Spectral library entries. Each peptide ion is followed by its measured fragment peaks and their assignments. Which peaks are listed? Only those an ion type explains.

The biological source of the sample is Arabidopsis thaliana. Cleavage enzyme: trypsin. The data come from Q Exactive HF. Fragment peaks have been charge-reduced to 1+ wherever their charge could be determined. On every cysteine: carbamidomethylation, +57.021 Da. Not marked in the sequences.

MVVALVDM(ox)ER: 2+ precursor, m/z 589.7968
ion at 84.045, 5 "imm(E-H2O)"
ion at 86.097, 68 "imm(L/I)"
ion at 102.055, 5 "imm(E)"
ion at 104.053, 12 "imm(M)"
ion at 175.119, 20 "y1"
ion at 203.121, 100 "a2"
ion at 231.116, 80 "b2"
ion at 284.197, 8 "internal VAL"
ion at 330.185, 27 "b3"
ion at 387.197, 5 "y3-CH4SO"
ion at 389.691, 4 "y6^2"
ion at 401.221, 13 "b4"
ion at 451.197, 7 "y3"
ion at 566.222, 20 "y4"
ion at 601.293, 14 "y5-CH4SO"
ion at 665.293, 40 "y5"
ion at 714.376, 15 "y6-CH4SO"
ion at 778.379, 39 "y6"
ion at 785.414, 26 "y7-CH4SO"
ion at 849.413, 53 "y7"
ion at 884.485, 32 "y8-CH4SO"
ion at 948.481, 43 "y8"
Match probability: 0.99

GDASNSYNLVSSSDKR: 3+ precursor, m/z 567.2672
ion at 131.081, 3 "internal AS-CO"
ion at 136.076, 18 "imm(Y)"
ion at 145.061, 14 "a2"
ion at 159.076, 17 "internal AS"
ion at 173.056, 35 "b2"
ion at 175.119, 23 "y1"
ion at 187.071, 7 "internal DA"
ion at 200.140, 3 "internal NL-CO"
ion at 202.082, 14 "internal SN"
ion at 216.097, 3 "a3"
ion at 228.134, 3 "internal NL"
ion at 244.092, 19 "b3"
ion at 271.102, 3 "internal SNS-H2O"
ion at 278.114, 7 "internal YN"
ion at 289.112, 3 "internal SNS"
ion at 303.214, 39 "y2"
ion at 313.113, 7 "b4-H2O"
ion at 331.124, 7 "b4"
ion at 340.171, 7 "y6^2"
ion at 365.145, 10 "internal NSY"
ion at 389.707, 3 "y7^2"
ion at 446.249, 8 "y8^2"
ion at 478.230, 3 "internal SYNL"
ion at 503.268, 11 "y9^2"
ion at 505.271, 8 "y4"
ion at 592.306, 16 "y5"
ion at 619.313, 3 "y11-H2O^2"
ion at 628.319, 24 "y11^2"
ion at 676.333, 9 "y12-H2O^2"
ion at 676.823, 10 "y12-NH3^2"
ion at 679.336, 100 "y6"
ion at 719.851, 3 "y13-H2O^2"
ion at 755.856, 3 "y14-NH3^2"
ion at 778.403, 56 "y7"
ion at 891.488, 14 "y8"
ion at 1005.525, 22 "y9"
ion at 1168.596, 20 "y10"
ion at 1369.669, 36 "y12"
ion at 1439.663, 12 "y13-NH3"
ion at 1456.704, 53 "y13"
ion at 1527.741, 15 "y14"
Match probability: 0.99

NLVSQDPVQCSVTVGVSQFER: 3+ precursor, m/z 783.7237
ion at 173.128, 9 "internal VT-CO"
ion at 175.119, 7 "y1"
ion at 183.113, 4 "internal VT-H2O"
ion at 187.108, 3 "internal VS"
ion at 200.139, 21 "a2"
ion at 201.123, 6 "internal VT"
ion at 216.098, 3 "internal SQ"
ion at 228.134, 27 "b2"
ion at 258.145, 4 "internal TVG"
ion at 299.208, 3 "a3"
ion at 304.161, 3 "y2"
ion at 325.149, 2 "y5-NH3^2"
ion at 325.187, 7 "internal PVQ"
ion at 327.203, 27 "b3"
ion at 331.124, 4 "internal SQD"
ion at 414.235, 4 "b4"
ion at 451.231, 5 "y3"
ion at 579.289, 7 "y4"
ion at 639.314, 2 "b6-H2O"
ion at 657.321, 14 "b6"
ion at 666.321, 33 "y5"
ion at 765.387, 21 "y6"
ion at 822.410, 100 "y7"
ion at 836.416, 2 "b8-NH3"
ion at 853.436, 13 "b8"
ion at 895.437, 3 "y16-H2O^2"
ion at 921.479, 27 "y8"
ion at 981.495, 4 "b9"
ion at 1022.525, 63 "y9"
ion at 1121.590, 9 "y10"
ion at 1208.628, 9 "y11"
Match probability: 0.99

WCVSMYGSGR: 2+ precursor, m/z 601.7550
ion at 133.043, 1 "imm(C(cam))"
ion at 136.076, 13 "imm(Y)"
ion at 158.093, 1 "y1-NH3"
ion at 159.092, 87 "imm(W)"
ion at 175.120, 10 "y1"
ion at 232.112, 6 "internal CV-CO"
ion at 232.137, 2 "y2"
ion at 260.105, 4 "internal CV"
ion at 319.122, 25 "a2"
ion at 319.168, 2 "y3"
ion at 347.116, 47 "b2"
ion at 359.166, 2 "y4-NH3"
ion at 376.194, 14 "y4"
ion at 446.187, 5 "b3"
ion at 522.231, 1 "y5-NH3"
ion at 539.258, 27 "y5"
ion at 670.297, 16 "y6"
ion at 739.318, 1 "y7-H2O"
ion at 757.331, 82 "y7"
ion at 838.394, 2 "y8-H2O"
ion at 839.375, 2 "y8-NH3"
ion at 856.398, 100 "y8"
ion at 1016.430, 42 "y9"
Match probability: 0.99